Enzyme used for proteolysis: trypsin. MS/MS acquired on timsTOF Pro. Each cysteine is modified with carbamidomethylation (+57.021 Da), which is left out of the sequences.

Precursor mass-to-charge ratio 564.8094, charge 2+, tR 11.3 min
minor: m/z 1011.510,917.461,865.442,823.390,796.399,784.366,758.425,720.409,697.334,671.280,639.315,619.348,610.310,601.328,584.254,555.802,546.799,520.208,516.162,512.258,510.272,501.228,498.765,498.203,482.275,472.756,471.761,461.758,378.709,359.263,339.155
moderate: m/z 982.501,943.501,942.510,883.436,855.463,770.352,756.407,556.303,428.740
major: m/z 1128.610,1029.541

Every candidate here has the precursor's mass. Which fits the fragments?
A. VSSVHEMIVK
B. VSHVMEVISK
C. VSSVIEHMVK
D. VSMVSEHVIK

It's A: VSSVHEMIVK.

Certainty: 99%
Peak assignments:
  359.263 y_3
  378.709 y_6^2
  471.761 y_8^2
  482.275 a_5
  510.272 b_5
  555.802 prec-H2O^2
  556.303 prec-NH3^2
  619.348 y_5
  639.315 b_6
  756.407 y_6
  770.352 b_7
  855.463 y_7
  883.436 b_8
  942.510 y_8
  982.501 b_9
  1029.541 y_9
  1128.610 prec